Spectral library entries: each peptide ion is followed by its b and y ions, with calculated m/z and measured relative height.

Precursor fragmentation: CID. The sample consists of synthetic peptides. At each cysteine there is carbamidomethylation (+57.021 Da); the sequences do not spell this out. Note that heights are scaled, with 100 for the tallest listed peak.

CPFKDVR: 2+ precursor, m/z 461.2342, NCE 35
175.119 4 y1
274.187 100 y2
332.692 3 y5^2
381.219 2 y6^2
389.214 2 y3
405.159 2 b3
517.309 2 y4
533.254 2 b4
648.281 72 b5
664.378 3 y5

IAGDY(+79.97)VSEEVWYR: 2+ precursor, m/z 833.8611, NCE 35
338.182 28 y2
357.177 8 b4
441.211 1 y6^2
484.727 3 y7^2
524.262 93 y3
534.261 3 y8^2
600.207 12 b5
623.330 39 y4
655.776 3 y9^2
699.275 20 b6
713.290 5 y10^2
741.800 49 y11^2
752.373 42 y5
777.319 72 y12^2
786.307 17 b7
881.415 23 y6
915.350 12 b8
968.447 100 y7
1044.392 21 b9
1067.516 35 y8
1143.461 40 b10
1310.545 27 y9
1329.540 13 b11
1425.572 8 y10
1482.594 14 y11
1492.603 10 b12

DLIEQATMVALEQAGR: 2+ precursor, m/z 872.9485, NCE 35
303.178 15 y3
342.202 1 b3
431.236 31 y4
471.245 8 b4
560.279 77 y5
599.304 4 b5
637.830 3 y12^2
670.341 18 b6
673.363 51 y6
702.351 7 y13^2
744.400 100 y7
758.893 6 y14^2
771.388 18 b7
815.435 7 y15^2
843.468 66 y8
902.429 24 b8
974.509 15 y9
1001.497 66 b9
1072.534 44 b10
1075.556 32 y10
1146.594 17 y11
1185.618 42 b11
1274.652 11 y12
1314.661 37 b12
1403.695 10 y13
1442.720 11 b13
1513.757 11 b14
1570.778 8 b15

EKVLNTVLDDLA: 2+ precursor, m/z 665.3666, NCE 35
203.139 5 y2
258.145 10 b2
318.166 5 y3
357.213 14 b3
433.193 21 y4
449.274 7 b8^2
470.297 31 b4
506.787 12 b9^2
546.277 100 y5
564.301 62 b10^2
584.340 29 b5
600.845 29 y11^2
620.843 95 b11^2
645.345 36 y6
685.388 14 b6
746.393 38 y7
784.456 71 b7
860.436 43 y8
897.540 50 b8
973.520 19 y9
1012.567 31 b9
1072.589 14 y10
1127.594 86 b10
1240.678 5 b11

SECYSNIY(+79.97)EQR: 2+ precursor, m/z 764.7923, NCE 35
303.178 8 y2
377.113 11 b3
432.220 16 y3
540.176 7 b4
576.740 21 y8^2
627.208 11 b5
656.755 94 y9^2
675.250 100 y4
721.276 9 y10^2
741.251 7 b6
788.334 22 y5
854.335 34 b7
902.377 34 y6
989.409 72 y7
1097.365 10 b8
1152.472 36 y8
1226.407 5 b9
1312.503 3 y9
1354.466 5 b10

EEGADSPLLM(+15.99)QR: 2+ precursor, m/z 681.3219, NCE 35
259.092 3 b2
303.178 12 y2
316.114 1 b3
387.151 7 b4
430.737 4 y7^2
450.213 50 y3
488.250 2 y8^2
502.178 8 b5
523.769 3 y9^2
552.279 14 y10^2
563.297 33 y4
589.210 8 b6
616.801 5 y11^2
676.381 2 y5
773.434 100 y6
799.347 5 b8
860.466 56 y7
912.431 11 b9
975.493 34 y8
1046.530 3 y9
1059.466 5 b10
1103.551 9 y10
1187.525 3 b11

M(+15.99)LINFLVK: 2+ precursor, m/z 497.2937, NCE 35
147.113 6 y1
246.181 7 y2
253.670 2 y4^2
261.127 22 b2
310.692 3 y5^2
359.265 7 y3
367.234 4 y6^2
374.211 31 b3
423.776 3 y7^2
488.254 73 b4
506.334 9 y4
620.377 56 y5
635.322 5 b5
733.461 100 y6
748.406 6 b6
846.545 10 y7
847.475 19 b7

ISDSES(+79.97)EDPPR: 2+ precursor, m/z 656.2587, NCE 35
201.123 2 b2
272.172 4 y2
316.150 3 b3
369.224 100 y3
403.182 3 b4
455.171 2 y7^2
484.251 7 y4
498.687 2 y8^2
532.225 6 b5
556.201 4 y9^2
599.717 5 y10^2
613.294 7 y5
699.223 2 b6
780.292 6 y6
828.266 4 b7
943.293 57 b8
996.367 3 y8
1111.394 8 y9
1198.426 3 y10

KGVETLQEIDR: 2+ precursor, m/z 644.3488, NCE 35
186.124 1 b2
258.145 2 b5^2
285.192 6 b3
290.146 7 y2
330.669 1 y5^2
378.716 3 b7^2
387.211 5 y6^2
403.230 21 y3
414.235 11 b4
437.735 2 y7^2
443.237 2 b8^2
499.779 8 b9^2
502.256 2 y8^2
515.282 13 b5
532.273 23 y4
551.791 3 y9^2
557.293 9 b10^2
580.301 9 y10^2
628.366 18 b6
660.331 34 y5
756.425 11 b7
773.415 45 y6
874.463 79 y7
885.468 14 b8
998.552 9 b9
1003.505 51 y8
1102.574 22 y9
1113.579 36 b10
1159.595 100 y10

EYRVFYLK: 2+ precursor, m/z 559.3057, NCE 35
260.197 6 y2
423.260 6 y3
429.711 2 b6^2
449.214 3 b3
494.784 100 y7^2
548.283 1 b4
570.329 3 y4
669.397 4 y5
695.351 8 b5
825.498 2 y6
858.414 27 b6
971.499 47 b7

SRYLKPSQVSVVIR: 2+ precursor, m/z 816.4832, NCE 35
244.140 4 b2
288.203 2 y2
387.271 3 y3
407.204 6 b3
444.269 1 y8^2
480.767 1 b8^2
486.340 5 y4
492.795 5 y9^2
520.288 13 b4
530.301 3 b9^2
556.843 7 y10^2
573.372 6 y5
613.385 3 y11^2
623.351 2 b11^2
648.383 28 b5
672.440 8 y6
694.917 3 y12^2
729.427 5 b13^2
745.436 2 b6
772.967 7 y13^2
800.499 6 y7
887.531 6 y8
960.526 5 b8
984.584 100 y9
1059.595 8 b9
1112.679 18 y10
1146.627 2 b10
1225.763 15 y11
1245.695 6 b11
1344.763 6 b12
1388.826 27 y12
1457.848 25 b13

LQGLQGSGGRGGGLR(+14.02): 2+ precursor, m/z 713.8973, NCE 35
242.150 34 b2
299.171 73 b3
302.219 27 y2
343.706 2 y7^2
359.240 8 y3
372.217 2 y8^2
412.255 16 b4
416.262 17 y4
444.244 20 y10^2
473.283 62 y5
506.270 3 b11^2
508.273 15 y11^2
534.781 4 b12^2
540.314 10 b5
563.292 9 b13^2
564.815 17 y12^2
593.326 74 y13^2
597.336 6 b6
619.834 12 b14^2
629.384 9 y6
657.355 25 y14^2
684.367 11 b7
741.389 3 b8
743.427 6 y8
798.410 1 b9
830.459 5 y9
887.481 17 y10
954.512 36 b10
1011.533 10 b11
1015.539 12 y11
1068.554 8 b12
1125.576 19 b13
1128.623 2 y12
1185.645 8 y13
1238.660 100 b14

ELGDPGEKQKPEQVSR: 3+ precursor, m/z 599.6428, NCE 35
358.190 9 y6^2
415.182 6 b4
477.730 2 b9^2
489.278 2 y4
550.315 11 y9^2
569.257 4 b6
590.304 23 b11^2
643.347 2 y11^2
691.873 100 y12^2
715.373 15 y6
777.897 26 y14^2
834.439 4 y15^2